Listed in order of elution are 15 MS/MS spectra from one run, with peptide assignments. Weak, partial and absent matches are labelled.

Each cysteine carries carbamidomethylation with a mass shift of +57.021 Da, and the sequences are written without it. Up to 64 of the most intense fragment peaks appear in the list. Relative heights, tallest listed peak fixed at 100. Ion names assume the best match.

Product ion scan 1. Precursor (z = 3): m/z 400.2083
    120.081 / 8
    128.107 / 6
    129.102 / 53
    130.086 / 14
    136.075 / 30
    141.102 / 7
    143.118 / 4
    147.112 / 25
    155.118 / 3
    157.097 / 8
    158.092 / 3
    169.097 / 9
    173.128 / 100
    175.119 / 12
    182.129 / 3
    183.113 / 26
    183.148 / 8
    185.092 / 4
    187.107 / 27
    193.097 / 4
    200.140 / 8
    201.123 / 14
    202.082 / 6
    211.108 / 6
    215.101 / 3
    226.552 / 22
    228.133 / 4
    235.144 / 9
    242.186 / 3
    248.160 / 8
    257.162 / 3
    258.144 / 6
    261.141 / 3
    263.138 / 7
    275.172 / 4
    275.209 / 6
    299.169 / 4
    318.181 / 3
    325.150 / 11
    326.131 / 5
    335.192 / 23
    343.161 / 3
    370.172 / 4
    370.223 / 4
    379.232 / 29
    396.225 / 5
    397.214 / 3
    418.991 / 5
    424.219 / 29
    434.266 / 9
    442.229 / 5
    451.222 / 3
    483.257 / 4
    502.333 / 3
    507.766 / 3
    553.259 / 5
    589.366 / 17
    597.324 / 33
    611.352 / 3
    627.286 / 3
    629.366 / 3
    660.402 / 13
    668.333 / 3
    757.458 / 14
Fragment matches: y1 (147.112); y2 (275.172); y4 (553.259); y7++ (451.222); y8++ (507.766); b2 (185.092); y1-H2O (129.102); y1-NH3 (130.086); y2-H2O (257.162); y2-NH3 (258.144); a2 (157.097); imm. Y (136.075)
Possible peptides:
#1 SPIGYKYDQK (probable)
Chemical formula: C55H83N13O17
Calculated mass: 1197.6030 Da
Matched intensity: 22%
Species: Fervidobacterium changbaicum

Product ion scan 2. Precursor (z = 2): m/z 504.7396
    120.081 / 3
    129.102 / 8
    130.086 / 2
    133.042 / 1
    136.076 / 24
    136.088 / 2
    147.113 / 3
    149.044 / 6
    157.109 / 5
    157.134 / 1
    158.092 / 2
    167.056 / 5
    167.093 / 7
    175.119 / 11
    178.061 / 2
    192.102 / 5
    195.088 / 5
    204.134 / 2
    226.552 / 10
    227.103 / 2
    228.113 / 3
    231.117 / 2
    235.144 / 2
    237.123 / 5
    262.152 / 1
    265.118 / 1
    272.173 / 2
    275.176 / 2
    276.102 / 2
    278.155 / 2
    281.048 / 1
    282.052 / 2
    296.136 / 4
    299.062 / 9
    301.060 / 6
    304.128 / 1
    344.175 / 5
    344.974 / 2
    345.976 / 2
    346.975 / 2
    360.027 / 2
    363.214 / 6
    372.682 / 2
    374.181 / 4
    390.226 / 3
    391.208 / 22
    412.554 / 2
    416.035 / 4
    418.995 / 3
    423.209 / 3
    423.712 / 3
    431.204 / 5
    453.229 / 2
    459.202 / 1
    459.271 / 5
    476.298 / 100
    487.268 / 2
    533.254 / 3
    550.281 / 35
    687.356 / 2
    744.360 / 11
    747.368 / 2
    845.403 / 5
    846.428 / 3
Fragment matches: y1 (175.119); y3 (453.229); y4 (550.281); y5++ (344.175); y6 (744.360); y6++ (372.682); y7 (845.403); y7++ (423.209); b2 (265.118); b4 (459.202); y1-H2O (157.109); y1-NH3 (158.092); y4-NH3 (533.254); b3-H2O (304.128); a2 (237.123); a4 (431.204); internal TGH (296.136); imm. F (120.081); imm. Y (136.076)
Possible peptides:
#1 YTGHPMFR (secure)
Chemical formula: C46H65N13O11S
Calculated mass: 1007.4647 Da
Matched intensity: 33%
Species: Fervidobacterium changbaicum

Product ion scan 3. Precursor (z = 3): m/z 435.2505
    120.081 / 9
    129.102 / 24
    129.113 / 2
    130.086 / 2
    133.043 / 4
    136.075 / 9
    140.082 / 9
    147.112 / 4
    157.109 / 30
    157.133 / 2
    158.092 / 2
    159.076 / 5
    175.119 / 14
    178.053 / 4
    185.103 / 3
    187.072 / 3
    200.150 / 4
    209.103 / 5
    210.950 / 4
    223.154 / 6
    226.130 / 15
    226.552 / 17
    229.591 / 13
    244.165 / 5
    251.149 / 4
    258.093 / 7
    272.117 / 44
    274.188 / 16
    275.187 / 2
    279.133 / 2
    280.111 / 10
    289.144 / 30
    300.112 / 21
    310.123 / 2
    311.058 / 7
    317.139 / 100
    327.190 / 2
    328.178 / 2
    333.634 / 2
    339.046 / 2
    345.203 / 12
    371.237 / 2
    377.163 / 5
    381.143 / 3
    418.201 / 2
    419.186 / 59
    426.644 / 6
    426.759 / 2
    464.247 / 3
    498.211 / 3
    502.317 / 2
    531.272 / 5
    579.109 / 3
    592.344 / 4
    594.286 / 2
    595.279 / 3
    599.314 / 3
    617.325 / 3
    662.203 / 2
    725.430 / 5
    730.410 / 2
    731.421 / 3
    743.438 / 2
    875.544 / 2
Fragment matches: y1 (147.112); y2 (244.165); y4 (464.247); y5 (592.344); y9++ (502.317); b2 (187.072); b6 (599.314); y1-H2O (129.102); y1-NH3 (130.086); a2 (159.076); imm. Y (136.075)
Possible peptides:
#1 DANKGLIKGYPK (uncertain)
#2 DANKGIIKGYPK (uncertain)
The sequence fits with Ile and with Leu.

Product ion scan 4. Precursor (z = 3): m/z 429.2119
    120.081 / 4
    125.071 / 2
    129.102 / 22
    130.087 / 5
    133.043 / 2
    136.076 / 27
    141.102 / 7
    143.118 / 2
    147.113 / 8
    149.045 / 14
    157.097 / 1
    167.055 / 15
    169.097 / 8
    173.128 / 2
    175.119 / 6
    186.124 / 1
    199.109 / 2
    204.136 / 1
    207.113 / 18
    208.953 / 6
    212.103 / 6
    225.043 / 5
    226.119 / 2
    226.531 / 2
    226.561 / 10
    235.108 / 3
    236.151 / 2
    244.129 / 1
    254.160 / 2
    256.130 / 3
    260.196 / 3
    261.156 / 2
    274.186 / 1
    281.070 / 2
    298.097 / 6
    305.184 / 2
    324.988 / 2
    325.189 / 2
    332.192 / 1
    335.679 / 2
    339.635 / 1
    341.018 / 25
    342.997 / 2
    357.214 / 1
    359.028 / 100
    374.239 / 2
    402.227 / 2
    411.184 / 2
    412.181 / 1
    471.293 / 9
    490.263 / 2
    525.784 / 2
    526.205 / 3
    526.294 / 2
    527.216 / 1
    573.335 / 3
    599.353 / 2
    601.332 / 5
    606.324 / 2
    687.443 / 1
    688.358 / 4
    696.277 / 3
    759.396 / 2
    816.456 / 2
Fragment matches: y1 (147.113); y2 (260.196); y3 (374.239); y4 (471.293); y4++ (236.151); b2 (298.097); b3 (411.184); b4 (526.205); y1-H2O (129.102); y1-NH3 (130.087); y3-NH3 (357.214); b6-H2O (696.277); a1 (133.043)
Possible peptides:
#1 CHIDTSTPNLK (probable)
Chemical formula: C53H88N16O19S
Calculated mass: 1284.6132 Da
Matched intensity: 17%
Species: Fervidobacterium changbaicum

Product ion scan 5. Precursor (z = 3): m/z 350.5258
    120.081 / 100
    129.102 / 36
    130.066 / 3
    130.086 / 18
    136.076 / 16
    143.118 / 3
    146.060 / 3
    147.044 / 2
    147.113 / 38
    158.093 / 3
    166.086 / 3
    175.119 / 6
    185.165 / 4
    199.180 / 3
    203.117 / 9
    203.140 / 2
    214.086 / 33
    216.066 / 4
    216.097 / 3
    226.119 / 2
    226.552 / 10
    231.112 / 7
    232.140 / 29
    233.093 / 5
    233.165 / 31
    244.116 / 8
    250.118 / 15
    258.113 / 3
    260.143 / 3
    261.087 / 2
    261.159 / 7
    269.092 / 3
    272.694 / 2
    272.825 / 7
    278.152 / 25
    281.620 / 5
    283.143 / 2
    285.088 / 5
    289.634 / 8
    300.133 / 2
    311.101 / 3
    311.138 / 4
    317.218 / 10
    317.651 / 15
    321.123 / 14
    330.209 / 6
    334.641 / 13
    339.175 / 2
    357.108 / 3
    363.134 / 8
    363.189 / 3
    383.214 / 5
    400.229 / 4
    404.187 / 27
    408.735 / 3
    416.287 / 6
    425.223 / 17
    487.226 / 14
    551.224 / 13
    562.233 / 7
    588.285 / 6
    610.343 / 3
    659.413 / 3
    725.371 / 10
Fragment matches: y1 (147.113); y3 (317.218); y4 (416.287); y5++ (272.694); y6 (659.413); y6++ (330.209); y1-H2O (129.102); y1-NH3 (130.086); a2 (216.097); imm. F (120.081)
Possible peptides:
#1 NEFDKVGLK (secure)
Chemical formula: C47H76N12O15
Calculated mass: 1048.5553 Da
Matched intensity: 33%
Species: Fervidobacterium changbaicum

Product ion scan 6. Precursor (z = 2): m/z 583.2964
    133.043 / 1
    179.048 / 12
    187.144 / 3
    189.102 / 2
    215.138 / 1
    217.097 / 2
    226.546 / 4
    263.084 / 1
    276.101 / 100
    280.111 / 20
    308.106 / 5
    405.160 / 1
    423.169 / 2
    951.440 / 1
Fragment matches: y8 (951.440); b2 (215.138); a2 (187.144)
Possible peptides:
#1 TLVEDGNVYR (uncertain)

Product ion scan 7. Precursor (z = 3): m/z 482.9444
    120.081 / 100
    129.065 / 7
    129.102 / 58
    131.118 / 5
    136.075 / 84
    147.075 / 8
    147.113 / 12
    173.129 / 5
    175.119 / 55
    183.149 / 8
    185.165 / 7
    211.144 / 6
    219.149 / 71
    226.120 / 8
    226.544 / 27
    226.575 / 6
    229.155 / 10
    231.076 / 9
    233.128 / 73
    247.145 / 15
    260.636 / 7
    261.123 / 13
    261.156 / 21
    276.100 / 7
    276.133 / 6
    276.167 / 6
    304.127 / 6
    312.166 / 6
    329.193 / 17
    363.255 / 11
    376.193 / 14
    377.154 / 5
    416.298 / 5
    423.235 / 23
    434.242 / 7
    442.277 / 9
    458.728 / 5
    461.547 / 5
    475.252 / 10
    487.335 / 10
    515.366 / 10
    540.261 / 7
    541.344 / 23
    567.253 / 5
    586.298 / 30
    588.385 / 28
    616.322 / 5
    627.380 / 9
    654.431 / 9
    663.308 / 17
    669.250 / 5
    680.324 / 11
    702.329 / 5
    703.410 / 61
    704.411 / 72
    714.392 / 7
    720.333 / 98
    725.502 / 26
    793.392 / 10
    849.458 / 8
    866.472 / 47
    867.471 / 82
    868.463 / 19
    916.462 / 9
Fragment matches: y1 (175.119); y3 (329.193); y4 (442.277); y5 (541.344); y6 (654.431); b6 (680.324); b7 (793.392); y3-NH3 (312.166)
Possible peptides:
#1 KHNDANILVLPGR (probable)
Chemical formula: C63H107N21O18
Calculated mass: 1445.8103 Da
Matched intensity: 10%
Species: Fervidobacterium changbaicum

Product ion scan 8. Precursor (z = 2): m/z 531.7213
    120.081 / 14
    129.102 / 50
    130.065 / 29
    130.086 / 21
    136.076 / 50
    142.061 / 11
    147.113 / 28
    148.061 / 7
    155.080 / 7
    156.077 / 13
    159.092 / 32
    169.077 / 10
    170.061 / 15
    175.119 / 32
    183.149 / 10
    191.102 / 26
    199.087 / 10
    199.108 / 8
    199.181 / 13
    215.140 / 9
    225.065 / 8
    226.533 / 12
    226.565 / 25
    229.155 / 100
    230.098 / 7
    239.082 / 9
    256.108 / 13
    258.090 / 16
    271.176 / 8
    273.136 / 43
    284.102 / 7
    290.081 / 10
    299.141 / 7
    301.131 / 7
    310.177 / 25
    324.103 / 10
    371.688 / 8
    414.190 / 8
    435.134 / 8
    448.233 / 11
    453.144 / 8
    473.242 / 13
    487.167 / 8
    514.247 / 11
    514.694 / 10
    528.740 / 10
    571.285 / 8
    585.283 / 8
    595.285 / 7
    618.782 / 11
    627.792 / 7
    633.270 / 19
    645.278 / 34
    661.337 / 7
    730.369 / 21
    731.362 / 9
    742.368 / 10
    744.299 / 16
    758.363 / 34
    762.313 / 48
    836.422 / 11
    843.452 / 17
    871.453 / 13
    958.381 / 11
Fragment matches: y1 (147.113); y2 (310.177); y3 (473.242); y4 (633.270); y5 (762.313); b2 (301.131); y1-H2O (129.102); y1-NH3 (130.086); y5-H2O (744.299); b2-NH3 (284.102); a2 (273.136); internal ECY-H2O (435.134); internal ECY (453.144); internal CYY (487.167); imm. Y (136.076); imm. W (159.092)
Possible peptides:
#1 NWECYYK (secure)
Chemical formula: C49H63N11O14S
Calculated mass: 1061.4277 Da
Matched intensity: 35%
Species: Fervidobacterium changbaicum

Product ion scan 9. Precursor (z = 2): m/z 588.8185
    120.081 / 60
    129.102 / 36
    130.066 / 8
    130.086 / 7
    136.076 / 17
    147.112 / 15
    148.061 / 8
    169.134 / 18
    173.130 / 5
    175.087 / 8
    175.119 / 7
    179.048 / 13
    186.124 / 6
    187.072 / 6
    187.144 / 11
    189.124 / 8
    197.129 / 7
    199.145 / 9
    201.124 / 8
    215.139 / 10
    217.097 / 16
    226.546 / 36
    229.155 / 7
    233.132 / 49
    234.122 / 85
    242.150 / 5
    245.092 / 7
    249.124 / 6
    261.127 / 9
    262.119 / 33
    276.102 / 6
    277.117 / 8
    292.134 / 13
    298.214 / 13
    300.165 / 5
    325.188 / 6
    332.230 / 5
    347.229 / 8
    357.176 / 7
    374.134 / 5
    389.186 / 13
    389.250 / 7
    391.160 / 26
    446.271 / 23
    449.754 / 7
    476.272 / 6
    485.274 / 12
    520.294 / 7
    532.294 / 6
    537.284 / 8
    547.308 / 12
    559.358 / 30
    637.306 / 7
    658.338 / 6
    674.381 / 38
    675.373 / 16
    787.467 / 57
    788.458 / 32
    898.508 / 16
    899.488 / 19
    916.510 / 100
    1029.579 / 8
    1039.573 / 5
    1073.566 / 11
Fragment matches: y1 (147.112); y3 (347.229); y4 (476.272); y5 (547.308); y6 (675.373); y7 (788.458); y8 (916.510); b2 (261.127); b3 (389.186); y1-H2O (129.102); y1-NH3 (130.086); y6-NH3 (658.338); y8-H2O (898.508); y8-NH3 (899.488); y8-H2O++ (449.754); b2-CH4SO (197.129); b3-CH4SO (325.188); a2 (233.132)
Possible peptides:
#1 M[Oxidation]LQLQAEISK (secure)
Chemical formula: C50H89N13O17S
Calculated mass: 1175.6220 Da
Matched intensity: 34%
Species: Fervidobacterium changbaicum

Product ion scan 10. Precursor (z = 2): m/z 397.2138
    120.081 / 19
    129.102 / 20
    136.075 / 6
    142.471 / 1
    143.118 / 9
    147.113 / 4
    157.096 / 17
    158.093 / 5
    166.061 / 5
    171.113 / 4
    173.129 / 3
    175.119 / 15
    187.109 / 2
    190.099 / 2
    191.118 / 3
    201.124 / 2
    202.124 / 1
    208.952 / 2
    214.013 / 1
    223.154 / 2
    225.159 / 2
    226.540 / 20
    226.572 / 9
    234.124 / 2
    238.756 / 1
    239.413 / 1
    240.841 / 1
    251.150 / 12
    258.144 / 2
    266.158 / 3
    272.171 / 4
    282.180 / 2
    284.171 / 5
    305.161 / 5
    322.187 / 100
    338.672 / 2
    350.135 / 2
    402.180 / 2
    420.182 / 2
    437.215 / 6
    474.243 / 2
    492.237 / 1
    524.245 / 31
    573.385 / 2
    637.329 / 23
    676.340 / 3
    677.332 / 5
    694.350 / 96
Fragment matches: y1 (175.119); y2 (322.187); y3 (437.215); y4 (524.245); y5 (637.329); y6 (694.350); b2 (157.096); y1-NH3 (158.093); y2-NH3 (305.161); y6-H2O (676.340); y6-H2O++ (338.672); a2 (129.102); internal GL-CO (143.118); internal GL (171.113); internal LS-CO (173.129); internal LS (201.124); internal GLS (258.144); internal SDF (350.135); imm. F (120.081)
Possible peptides:
#1 VGLSDFR (secure)
Chemical formula: C35H56N10O11
Calculated mass: 792.4130 Da
Matched intensity: 77%
Species: Fervidobacterium changbaicum

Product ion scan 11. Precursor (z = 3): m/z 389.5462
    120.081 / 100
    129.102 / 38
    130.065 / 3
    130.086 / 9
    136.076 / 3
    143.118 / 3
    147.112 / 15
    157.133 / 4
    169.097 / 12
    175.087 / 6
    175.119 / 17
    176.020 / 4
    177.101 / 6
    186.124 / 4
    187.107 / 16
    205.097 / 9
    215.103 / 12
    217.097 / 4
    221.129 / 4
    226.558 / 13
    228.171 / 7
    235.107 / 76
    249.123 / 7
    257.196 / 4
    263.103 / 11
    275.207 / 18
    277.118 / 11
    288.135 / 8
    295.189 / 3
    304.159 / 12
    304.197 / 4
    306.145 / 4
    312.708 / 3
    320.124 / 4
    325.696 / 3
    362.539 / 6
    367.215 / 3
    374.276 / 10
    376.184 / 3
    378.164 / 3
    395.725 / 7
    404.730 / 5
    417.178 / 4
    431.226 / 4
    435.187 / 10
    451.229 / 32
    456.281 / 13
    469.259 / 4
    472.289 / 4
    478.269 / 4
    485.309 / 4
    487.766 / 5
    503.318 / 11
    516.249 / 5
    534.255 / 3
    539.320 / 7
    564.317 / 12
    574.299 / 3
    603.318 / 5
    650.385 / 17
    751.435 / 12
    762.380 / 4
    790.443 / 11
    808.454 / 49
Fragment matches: y1 (175.119); y2 (304.159); y3 (451.229); y4 (564.317); b4 (456.281); b5 (603.318); y6-CH4SO (762.380); b5-CH4SO (539.320); imm. F (120.081)
Possible peptides:
#1 KLVDM[Oxidation]IFER (secure)
Chemical formula: C52H87N13O15S
Calculated mass: 1165.6165 Da
Matched intensity: 28%
Species: Fervidobacterium changbaicum

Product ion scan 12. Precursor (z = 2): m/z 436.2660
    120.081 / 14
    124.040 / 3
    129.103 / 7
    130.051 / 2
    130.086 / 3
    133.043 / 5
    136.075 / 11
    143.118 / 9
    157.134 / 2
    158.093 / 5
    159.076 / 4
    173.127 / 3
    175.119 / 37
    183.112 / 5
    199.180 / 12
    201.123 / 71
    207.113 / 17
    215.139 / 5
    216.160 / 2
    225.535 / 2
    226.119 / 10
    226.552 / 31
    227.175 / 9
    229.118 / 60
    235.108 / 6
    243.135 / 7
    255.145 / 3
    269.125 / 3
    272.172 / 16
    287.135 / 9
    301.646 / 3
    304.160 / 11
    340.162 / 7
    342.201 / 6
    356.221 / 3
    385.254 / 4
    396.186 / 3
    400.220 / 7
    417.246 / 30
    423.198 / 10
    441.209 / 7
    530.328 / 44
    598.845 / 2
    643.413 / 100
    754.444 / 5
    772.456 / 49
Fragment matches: y1 (175.119); y2 (304.160); y3 (417.246); y4 (530.328); y5 (643.413); y6 (772.456); b2 (229.118); b3 (342.201); y1-NH3 (158.093); y2-NH3 (287.135); y3-NH3 (400.220); y6-H2O (754.444); a2 (201.123); internal LL-CO (199.180); internal EL-CO (215.139); internal LL (227.175); internal EL (243.135)
Possible peptides:
#1 VELLIER (secure)
Chemical formula: C39H70N10O12
Calculated mass: 870.5175 Da
Matched intensity: 70%
Species: Fervidobacterium changbaicum

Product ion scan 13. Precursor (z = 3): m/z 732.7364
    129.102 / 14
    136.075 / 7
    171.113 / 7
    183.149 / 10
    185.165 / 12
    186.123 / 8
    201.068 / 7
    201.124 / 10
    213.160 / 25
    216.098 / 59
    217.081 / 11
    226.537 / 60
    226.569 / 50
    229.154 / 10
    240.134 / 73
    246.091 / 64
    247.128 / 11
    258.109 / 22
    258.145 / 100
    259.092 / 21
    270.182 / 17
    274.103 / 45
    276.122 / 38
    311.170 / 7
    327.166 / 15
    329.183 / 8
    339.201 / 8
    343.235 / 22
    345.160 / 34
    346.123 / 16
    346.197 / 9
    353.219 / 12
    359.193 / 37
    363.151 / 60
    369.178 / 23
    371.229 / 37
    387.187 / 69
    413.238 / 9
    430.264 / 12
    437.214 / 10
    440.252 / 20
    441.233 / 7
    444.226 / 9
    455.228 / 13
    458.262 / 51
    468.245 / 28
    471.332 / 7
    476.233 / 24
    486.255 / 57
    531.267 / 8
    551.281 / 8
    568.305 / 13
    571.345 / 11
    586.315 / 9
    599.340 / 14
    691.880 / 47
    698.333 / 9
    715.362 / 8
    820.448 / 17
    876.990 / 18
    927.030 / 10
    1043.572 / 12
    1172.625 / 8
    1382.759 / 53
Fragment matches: y4 (471.332); y9 (1043.572); y10 (1172.625); y12 (1382.759); y12++ (691.880); y15++ (820.448); y16++ (876.990); b2 (246.091); b3 (345.160); b4 (444.226); y1-H2O (129.102)
Possible peptides:
#1 MNVVLGSIPLEGEEKEPVKK (probable)
Chemical formula: C97H166N24O31S
Calculated mass: 2195.1872 Da
Matched intensity: 18%
Species: Fervidobacterium changbaicum

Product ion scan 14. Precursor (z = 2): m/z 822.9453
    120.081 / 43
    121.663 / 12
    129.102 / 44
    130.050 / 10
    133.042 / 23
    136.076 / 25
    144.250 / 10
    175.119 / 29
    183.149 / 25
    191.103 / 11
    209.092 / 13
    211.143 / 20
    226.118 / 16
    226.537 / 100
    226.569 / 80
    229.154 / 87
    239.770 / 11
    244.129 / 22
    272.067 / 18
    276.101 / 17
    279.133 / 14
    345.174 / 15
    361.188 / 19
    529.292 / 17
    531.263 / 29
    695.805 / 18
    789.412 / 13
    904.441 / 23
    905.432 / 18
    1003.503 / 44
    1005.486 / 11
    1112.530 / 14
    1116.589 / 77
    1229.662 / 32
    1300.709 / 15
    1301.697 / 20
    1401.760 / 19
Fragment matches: y1 (175.119); y7 (789.412); y8 (904.441); y9 (1003.503); y10 (1116.589); y11 (1229.662); y12 (1300.709); y13 (1401.760); b2 (244.129); b3 (345.174); b5 (529.292); b2-H2O (226.118)
Possible peptides:
#1 DKTAIIVDDIVDTAR (secure)
Chemical formula: C70H121N19O26
Calculated mass: 1643.8730 Da
Matched intensity: 32%
Species: Fervidobacterium changbaicum

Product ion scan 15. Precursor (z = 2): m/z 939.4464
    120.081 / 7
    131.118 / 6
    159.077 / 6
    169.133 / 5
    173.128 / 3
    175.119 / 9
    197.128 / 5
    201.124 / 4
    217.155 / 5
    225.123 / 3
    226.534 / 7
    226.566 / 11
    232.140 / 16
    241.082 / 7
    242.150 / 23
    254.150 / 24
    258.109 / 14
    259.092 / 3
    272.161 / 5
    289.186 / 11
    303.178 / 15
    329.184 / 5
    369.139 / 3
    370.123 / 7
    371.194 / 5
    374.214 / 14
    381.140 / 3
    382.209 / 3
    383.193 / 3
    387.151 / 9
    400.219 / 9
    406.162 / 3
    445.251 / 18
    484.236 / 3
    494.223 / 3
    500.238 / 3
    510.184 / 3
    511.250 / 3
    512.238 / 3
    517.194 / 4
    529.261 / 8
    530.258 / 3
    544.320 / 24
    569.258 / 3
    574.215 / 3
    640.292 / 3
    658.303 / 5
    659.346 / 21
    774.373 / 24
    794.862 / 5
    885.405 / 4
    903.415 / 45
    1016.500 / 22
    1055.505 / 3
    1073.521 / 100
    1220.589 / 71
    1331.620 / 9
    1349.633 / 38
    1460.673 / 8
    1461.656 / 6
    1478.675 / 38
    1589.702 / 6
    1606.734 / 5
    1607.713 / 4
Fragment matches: y1 (175.119); y2 (232.140); y3 (303.178); y4 (374.214); y5 (445.251); y6 (544.320); y7 (659.346); y8 (774.373); y9 (903.415); y10 (1016.500); y11 (1073.521); y12 (1220.589); y13 (1349.633); y14 (1478.675); y15 (1606.734); b2 (159.077); b3 (272.161); b4 (400.219); b5 (529.261); b6 (658.303); y9-H2O (885.405); y10-NH3++ (500.238); y11-H2O (1055.505); y13-H2O (1331.620); y14-H2O (1460.673); y14-NH3 (1461.656); y15-NH3 (1589.702); y15-H2O++ (794.862); b3-H2O (254.150); b4-H2O (382.209); b4-NH3 (383.193); b5-H2O (511.250); b5-NH3 (512.238); b6-H2O (640.292); internal SL-CO (173.128); internal SL (201.124); internal EE-H2O (241.082); internal LQ (242.150); internal QE (258.109); internal EE (259.092); internal SLQ (329.184); internal QEE-H2O (369.139); internal LQE (371.194); internal QEE (387.151); internal EEF (406.162); imm. F (120.081)
Possible peptides:
#1 ASLQEEFGLEDDVAAAGR (secure)
Chemical formula: C79H124N22O31
Calculated mass: 1876.8803 Da
Matched intensity: 89%
Species: Fervidobacterium changbaicum

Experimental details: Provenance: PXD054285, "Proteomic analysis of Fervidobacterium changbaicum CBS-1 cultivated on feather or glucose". Source organism: Fervidobacterium changbaicum. Recorded for this sample: strain: CBS-1; genome: CP026721. The proteins had been digested by trypsin. The instrument in this experiment was Orbitrap Exploris 480.